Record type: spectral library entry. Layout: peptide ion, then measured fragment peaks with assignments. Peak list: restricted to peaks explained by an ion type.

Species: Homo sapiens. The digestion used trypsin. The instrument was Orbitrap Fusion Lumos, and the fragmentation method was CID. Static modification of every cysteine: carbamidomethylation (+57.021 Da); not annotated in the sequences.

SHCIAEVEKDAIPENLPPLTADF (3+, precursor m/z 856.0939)
pk 428.2480 525 [int. KDAI]; pk 595.3057 660 [int. PPLTAD]; pk 620.7841 2625 [b11++]; pk 677.3257 10000 [b12++]; pk 698.2917 724 [b6+]; pk 742.3765 468 [y7-H2O+]; pk 797.3607 585 [b7+]; pk 847.3932 370 [b15++]; pk 903.9360 5899 [b16++]; pk 904.4372 8252 [b16++ iso1]
pk 926.4008 522 [b8+]; pk 1048.5282 2176 [b19-H2O++]; pk 1057.5311 562 [b19++]; pk 1058.0314 878 [b19++ iso1]; pk 1108.0568 464 [b20++]; pk 1108.5522 804 [b20++ iso1]; pk 1143.5706 440 [b21++]; pk 1195.6005 579 [y11-H2O+]; pk 1201.0884 2310 [b22++]; pk 1201.5901 4382 [b22++ iso1]
pk 1353.6475 1342 [b12+]
Probability correct: 90%